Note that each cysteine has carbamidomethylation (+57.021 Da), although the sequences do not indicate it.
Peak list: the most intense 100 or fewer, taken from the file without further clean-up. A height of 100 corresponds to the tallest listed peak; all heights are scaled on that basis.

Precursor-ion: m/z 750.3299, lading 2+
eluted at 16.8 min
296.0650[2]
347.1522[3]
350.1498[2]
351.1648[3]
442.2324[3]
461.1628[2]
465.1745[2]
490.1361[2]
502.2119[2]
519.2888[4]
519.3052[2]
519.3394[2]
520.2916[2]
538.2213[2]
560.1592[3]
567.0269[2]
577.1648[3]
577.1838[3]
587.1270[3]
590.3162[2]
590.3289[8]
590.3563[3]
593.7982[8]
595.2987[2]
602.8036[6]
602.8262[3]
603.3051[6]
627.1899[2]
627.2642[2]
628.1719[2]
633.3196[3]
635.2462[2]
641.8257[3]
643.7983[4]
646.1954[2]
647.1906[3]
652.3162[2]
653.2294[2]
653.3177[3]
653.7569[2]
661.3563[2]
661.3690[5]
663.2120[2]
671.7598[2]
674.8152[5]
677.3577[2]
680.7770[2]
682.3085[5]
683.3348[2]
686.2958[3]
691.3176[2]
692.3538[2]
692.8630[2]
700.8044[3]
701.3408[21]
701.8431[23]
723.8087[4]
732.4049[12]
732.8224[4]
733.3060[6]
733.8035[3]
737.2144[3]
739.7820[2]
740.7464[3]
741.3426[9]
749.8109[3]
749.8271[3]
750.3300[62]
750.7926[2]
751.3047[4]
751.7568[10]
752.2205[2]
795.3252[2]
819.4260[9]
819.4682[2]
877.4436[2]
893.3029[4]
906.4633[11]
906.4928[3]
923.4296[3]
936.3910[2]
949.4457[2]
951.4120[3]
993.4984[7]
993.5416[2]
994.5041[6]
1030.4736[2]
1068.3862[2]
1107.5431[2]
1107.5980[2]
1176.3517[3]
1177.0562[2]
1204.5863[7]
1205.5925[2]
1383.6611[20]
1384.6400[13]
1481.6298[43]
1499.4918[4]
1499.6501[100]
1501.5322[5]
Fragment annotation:
y5: 519.29
y6: 590.33
y7: 661.37
y8: 732.40
y9: 819.43
y10: 906.46
y11: 993.50
y12: 1107.54
y13: 1204.59
y13++: 602.80
y14++: 686.30
b2: 296.07
b11: 1068.39
y13-H2O++: 593.80
b4-NH3: 490.14
b5-NH3: 577.16
b6-H2O: 663.21
b9-NH3: 893.30
prec-H3PO4++: 701.34
prec++: 750.33
prec: 1499.65
y5 13C: 520.29
y13++ 13C: 603.31
prec-H3PO4++ 13C: 701.84
y11 13C: 994.50
y13 13C: 1205.59
Sequence: QS(+79.97)PNSSSAAASVASR [99%]
Mods: phosphorylation on S2
Error: +2.6 ppm
Backbone bonds with an ion: 11 of 14
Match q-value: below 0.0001
Organism: Homo sapiens
Measured neutral mass: 1498.645 Da
Order taken from the database: V12-R15

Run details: The sample was prepared from Homo sapiens. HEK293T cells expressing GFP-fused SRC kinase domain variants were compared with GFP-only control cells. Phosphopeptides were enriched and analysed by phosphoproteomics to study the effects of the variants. The sample: strain: HEK293T; material: cell lysate; extract: TiO2 phosphopeptide enrichment. The peptides come from proteins digested with trypsin.